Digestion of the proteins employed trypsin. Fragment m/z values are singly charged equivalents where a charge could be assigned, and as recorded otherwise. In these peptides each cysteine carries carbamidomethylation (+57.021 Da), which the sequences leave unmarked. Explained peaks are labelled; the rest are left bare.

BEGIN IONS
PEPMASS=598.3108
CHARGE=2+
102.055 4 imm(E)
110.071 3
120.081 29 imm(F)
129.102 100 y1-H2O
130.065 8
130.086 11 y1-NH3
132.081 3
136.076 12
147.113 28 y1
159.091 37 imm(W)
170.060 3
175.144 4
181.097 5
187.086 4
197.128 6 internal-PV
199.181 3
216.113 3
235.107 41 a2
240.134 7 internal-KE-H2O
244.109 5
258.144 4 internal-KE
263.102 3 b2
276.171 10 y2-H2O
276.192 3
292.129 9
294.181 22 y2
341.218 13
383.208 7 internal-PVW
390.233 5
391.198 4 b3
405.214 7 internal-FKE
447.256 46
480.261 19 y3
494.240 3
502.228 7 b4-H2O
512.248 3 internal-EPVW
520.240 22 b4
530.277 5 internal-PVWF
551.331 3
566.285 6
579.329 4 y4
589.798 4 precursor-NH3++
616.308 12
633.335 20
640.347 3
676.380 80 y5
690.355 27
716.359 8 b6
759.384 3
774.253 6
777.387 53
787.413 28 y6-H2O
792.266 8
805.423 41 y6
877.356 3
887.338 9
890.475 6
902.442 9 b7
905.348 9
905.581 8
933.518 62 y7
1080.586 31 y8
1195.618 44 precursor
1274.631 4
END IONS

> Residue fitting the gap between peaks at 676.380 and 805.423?
The observed gap, 129.043, agrees with the residue mass of glutamate (E), 129.043.

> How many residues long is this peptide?
Its length is 9 residues.

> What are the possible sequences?
DFKEPVWFK, firm, 99%

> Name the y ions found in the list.
y1, y2, y3, y4, y5, y6, y7 and y8.

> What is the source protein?
Chlorophyll a-b binding protein, chloroplastic (LOC104242912, A0A1U7XZL5, Nicotiana sylvestris), residues 123 to 131; it is shared, with other genes numbering 3.